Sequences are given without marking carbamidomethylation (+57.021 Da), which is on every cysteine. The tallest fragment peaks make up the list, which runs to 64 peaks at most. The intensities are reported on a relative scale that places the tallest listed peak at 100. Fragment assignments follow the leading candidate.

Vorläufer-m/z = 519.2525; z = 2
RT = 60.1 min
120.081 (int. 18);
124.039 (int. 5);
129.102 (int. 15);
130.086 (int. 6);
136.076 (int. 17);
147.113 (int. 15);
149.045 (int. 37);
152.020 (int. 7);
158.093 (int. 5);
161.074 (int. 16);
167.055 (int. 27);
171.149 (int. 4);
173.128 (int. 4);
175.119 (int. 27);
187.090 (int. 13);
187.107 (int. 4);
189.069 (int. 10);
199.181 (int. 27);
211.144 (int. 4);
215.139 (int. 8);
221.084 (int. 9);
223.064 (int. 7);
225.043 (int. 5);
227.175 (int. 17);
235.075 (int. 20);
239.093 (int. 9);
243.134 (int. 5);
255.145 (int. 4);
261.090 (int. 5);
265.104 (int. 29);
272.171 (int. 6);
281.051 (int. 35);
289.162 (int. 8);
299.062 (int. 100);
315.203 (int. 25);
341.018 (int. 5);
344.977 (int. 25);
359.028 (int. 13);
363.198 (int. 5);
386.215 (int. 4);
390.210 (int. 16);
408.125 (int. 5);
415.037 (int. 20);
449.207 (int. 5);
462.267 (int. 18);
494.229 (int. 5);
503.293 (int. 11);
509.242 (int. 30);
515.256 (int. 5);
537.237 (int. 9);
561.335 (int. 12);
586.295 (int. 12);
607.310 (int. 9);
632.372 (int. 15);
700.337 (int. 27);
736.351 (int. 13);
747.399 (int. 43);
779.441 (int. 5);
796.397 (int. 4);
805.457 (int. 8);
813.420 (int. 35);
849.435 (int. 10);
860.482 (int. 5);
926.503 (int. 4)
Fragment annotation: y1 at 147.113, y3 at 315.203, y5 at 607.310, y6 at 736.351, y7 at 849.435, b2 at 189.069, y1-H2O at 129.102, y1-NH3 at 130.086, a2 at 161.074, imm(Y) at 136.076
Proposed peptide: GMLEYEPAK 90%
PTMs: none; Elemental formula: C46H72N10O15S; Calculated monoisotopic mass: 1036.4899 Da; Mass error: +0.5 ppm; Bonds covered: 5 of 8; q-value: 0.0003; Source protein: Serine/threonine-protein kinase STK11 (STK11, Q15831); Position in protein: 288-296

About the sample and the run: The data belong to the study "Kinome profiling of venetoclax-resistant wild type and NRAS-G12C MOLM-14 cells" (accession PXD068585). Species sampled: Homo sapiens. The sample: strain: MOLM-14; material: cells; genotype: NRAS G12C; extract: multiplexed kinase inhibitor bead enrichment. The digestion used trypsin. The mass spectrometer used was Q Exactive HF, with HCD as the fragmentation method.